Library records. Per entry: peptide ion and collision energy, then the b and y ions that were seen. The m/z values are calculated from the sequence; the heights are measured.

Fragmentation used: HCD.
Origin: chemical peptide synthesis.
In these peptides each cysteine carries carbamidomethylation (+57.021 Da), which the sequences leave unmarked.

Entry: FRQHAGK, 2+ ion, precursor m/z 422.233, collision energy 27
147.113 100 y1
204.134 37 y2
275.171 33 y3
285.151 20 b4 2+
304.177 6 b2
320.669 21 b5 2+
349.180 18 b6 2+
432.235 4 b3
569.294 40 b4
640.331 38 b5
697.353 32 b6

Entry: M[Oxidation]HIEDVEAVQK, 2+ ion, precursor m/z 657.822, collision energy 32
147.113 58 y1
275.171 52 y2
285.102 100 b2
374.240 21 y3
398.186 43 b3
445.277 22 y4
527.228 18 b4
584.304 38 y10 2+
673.388 22 y6
788.415 21 y7
870.366 36 b7
917.457 73 y8
941.403 72 b8
1030.542 79 y9
1040.472 31 b9

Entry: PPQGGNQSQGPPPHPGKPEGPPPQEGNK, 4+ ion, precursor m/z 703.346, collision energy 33
147.113 12 y1
195.113 11 b2
261.156 7 y2
318.177 19 y3
323.171 14 b3
380.193 6 b4
385.196 7 y7 2+
433.722 28 y8 2+
437.214 9 b5
447.220 11 y4
462.233 4 y9 2+
523.599 3 y15 3+
551.257 31 b6
555.950 5 y16 3+
575.278 28 y5
575.280 28 y11 2+
588.301 34 y17 3+
620.651 79 y18 3+
639.328 3 y12 2+
639.659 36 y19 3+
648.982 3 b20 3+
667.839 8 y13 2+
672.331 27 y6
679.316 79 b7
681.333 13 b21 3+
690.326 27 b14 2+
713.684 4 b22 3+
716.365 66 y14 2+
766.348 27 b8
767.363 13 b16 2+
769.384 42 y7
784.894 19 y15 2+
788.721 4 b24 3+
830.070 3 y25 3+
831.411 10 b17 2+
831.735 3 b25 3+
833.421 53 y16 2+
850.742 3 b26 3+
866.437 21 y8
872.757 3 y26 3+
881.947 100 y17 2+
888.757 3 b27 3+
894.406 17 b9
905.107 5 y27 3+
923.458 22 y9
930.474 55 y18 2+
944.458 5 b19 2+
951.428 43 b10
958.984 75 y19 2+
972.969 7 b20 2+
1023.014 6 y20 2+
1048.481 3 b11
1052.501 5 y10
1066.530 5 y21 2+
1149.553 20 y11
1334.670 3 y13
1379.645 2 b14
1431.723 13 y14
1665.834 2 y16

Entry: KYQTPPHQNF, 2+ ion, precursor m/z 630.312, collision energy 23
166.086 2 y1
280.129 10 y2
292.166 11 b2
408.188 19 y3
420.224 14 b3
426.722 6 b7 2+
490.751 57 b8 2+
521.272 49 b4
545.247 6 y4
547.773 73 b9 2+
566.265 10 y9 2+
618.325 4 b5
642.299 12 y5
715.377 2 b6
739.352 100 y6
840.400 27 y7
852.436 37 b7
968.458 11 y8
980.495 15 b8
1131.522 31 y9

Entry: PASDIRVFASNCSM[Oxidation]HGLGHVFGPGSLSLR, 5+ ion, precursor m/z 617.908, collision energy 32
169.097 40 b2
175.119 16 y1
256.129 5 b3
288.203 3 y2
365.216 72 y7 2+
370.208 3 b7 2+
371.156 41 b4
375.235 10 y3
393.727 14 y8 2+
443.743 3 b8 2+
467.261 6 y9 2+
479.261 5 b9 2+
488.319 10 y4
511.948 3 y15 3+
522.777 7 b10 2+
560.959 2 y16 3+
575.351 14 y5
579.799 7 b11 2+
582.928 5 b16 3+
620.622 9 b17 3+
632.373 34 y6
639.630 23 b18 3+
685.316 34 b19 3+
698.888 10 y14 2+
729.425 52 y7
767.418 13 y15 2+
786.447 100 y8
884.452 4 y17 2+
933.515 59 y9
958.941 10 b18 2+
1027.470 4 b19 2+
1032.584 5 y10

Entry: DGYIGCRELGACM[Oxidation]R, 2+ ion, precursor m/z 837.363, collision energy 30
175.119 12 y1
336.119 23 b3
449.203 2 b4
482.185 2 y3
506.225 1 b5
610.244 4 y5
669.807 1 y11 2+
723.328 5 y6
751.339 4 y12 2+
779.850 100 y13 2+
822.356 4 b7
852.370 3 y7
951.399 7 b8
1064.483 6 b9
1121.504 3 b10
1192.542 5 b11
1352.572 4 b12
1499.608 2 b13